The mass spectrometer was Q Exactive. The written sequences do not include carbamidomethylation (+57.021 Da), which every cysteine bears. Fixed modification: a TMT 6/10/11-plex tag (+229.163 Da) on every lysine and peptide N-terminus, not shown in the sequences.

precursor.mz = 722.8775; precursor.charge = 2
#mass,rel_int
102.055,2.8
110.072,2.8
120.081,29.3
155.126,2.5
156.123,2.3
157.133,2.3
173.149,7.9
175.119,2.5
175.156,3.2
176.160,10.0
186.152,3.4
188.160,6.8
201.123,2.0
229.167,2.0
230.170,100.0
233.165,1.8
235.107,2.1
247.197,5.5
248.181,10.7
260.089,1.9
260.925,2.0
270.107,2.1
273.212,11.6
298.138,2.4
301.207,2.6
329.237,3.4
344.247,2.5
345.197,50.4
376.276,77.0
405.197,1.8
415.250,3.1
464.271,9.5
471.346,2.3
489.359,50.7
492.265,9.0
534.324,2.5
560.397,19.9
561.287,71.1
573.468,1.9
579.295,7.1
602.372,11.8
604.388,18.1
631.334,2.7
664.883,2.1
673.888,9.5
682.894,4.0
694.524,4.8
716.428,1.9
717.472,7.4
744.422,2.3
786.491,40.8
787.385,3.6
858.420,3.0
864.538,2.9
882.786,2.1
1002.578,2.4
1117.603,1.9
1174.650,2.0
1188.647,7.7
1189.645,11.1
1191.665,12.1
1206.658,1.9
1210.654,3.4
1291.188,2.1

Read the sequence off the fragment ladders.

In neutral form, the 2+ precursor at m/z 722.8775 has a mass of 1443.740 Da.

Starting from water plus a proton (19.018), the y series reads from the C-terminus:
y1 376.276: +357.258 = K(+229.16)
y2 489.359: +113.083 = L/I
y3 560.397: +71.038 = A
y5 786.491: +226.094 = tentatively E + P, order unknown
What remains between the final y ion and the whole peptide (MH+)? 658.26 = residues not identified by this step

b series, reading in from the N-terminus, initial value a proton (1.007):
b1 345.197: +344.190 = D with the terminal +229.16
b2 492.265: +147.068 = F

Given the precursor mass, the b ion at 492.265 and the y ion at 786.491 break bonds that are 167.00 apart: S(+79.97)

Together the steps give DFS(ph)[gap 226.094]ALK, with each open stretch written as its mass. L stands for leucine or isoleucine, which have the same mass.

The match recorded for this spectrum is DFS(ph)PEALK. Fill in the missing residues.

PE weighs 226.095, for the gap of 226.094.
The whole peptide comes to 1443.742 Da, against 1443.740 measured.

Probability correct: 0.99
Annotation: {"imm(E)": 102.055, "imm(F)": 120.081, "tag ion": 230.170, "int(PEA)": 298.138, "b1": 345.197, "y1": 376.276, "a2": 464.271, "y2-H2O": 471.346, "y2": 489.359, "b2": 492.265, "y3": 560.397, "b3-H3PO4": 561.287, "precursor-H3PO4++": 673.888, "y5": 786.491, "b5-H3PO4": 787.385, "b6-H3PO4": 858.420, "y7-H3PO4": 1002.578}